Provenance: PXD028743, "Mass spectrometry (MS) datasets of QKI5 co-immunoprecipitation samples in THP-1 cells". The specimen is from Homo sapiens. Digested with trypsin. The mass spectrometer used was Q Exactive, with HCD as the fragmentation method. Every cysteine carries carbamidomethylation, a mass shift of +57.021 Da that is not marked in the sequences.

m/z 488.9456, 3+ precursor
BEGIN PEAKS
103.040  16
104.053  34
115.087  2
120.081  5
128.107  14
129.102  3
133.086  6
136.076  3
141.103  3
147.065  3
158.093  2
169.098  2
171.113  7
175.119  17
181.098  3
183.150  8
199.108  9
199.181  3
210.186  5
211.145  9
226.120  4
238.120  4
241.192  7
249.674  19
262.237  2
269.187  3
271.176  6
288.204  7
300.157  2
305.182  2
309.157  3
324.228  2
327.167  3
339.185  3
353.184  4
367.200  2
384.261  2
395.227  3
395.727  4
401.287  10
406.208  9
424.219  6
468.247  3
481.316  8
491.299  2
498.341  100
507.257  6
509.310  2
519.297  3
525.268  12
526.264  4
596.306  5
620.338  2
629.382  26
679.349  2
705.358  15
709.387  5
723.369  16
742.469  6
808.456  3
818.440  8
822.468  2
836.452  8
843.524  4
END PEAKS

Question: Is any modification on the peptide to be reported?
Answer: No, none to report.

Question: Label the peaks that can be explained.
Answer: 104.053 = Imm-M, 141.103 = internal PA-CO, 158.093 = y1-NH3, 169.098 = internal PA, 171.113 = a2, 175.119 = y1, 181.098 = b2-H2O, 183.150 = internal PL-CO, 199.108 = b2, 211.145 = internal PL, 226.120 = internal PAG, 249.674 = y4^2, 271.176 = y2-NH3, 288.204 = y2, 300.157 = b3, 324.228 = internal PLI, 327.167 = internal TPAG, 367.200 = internal PTPA, 384.261 = y3-NH3, 401.287 = y3, 424.219 = internal PTPAG, 468.247 = b5, 481.316 = y4-NH3, 498.341 = y4, 507.257 = b6-H2O, 525.268 = b6, 629.382 = y5, 705.358 = b8-H2O, 723.369 = b8, 742.469 = y6, 808.456 = a9, 818.440 = b9-H2O, 836.452 = b9

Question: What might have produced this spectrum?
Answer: TPTPAGPTIMPLIR (confident, 99%)

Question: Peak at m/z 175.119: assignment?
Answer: Ion y1 is the peak at m/z 175.119: the last residue (R), charge 1+.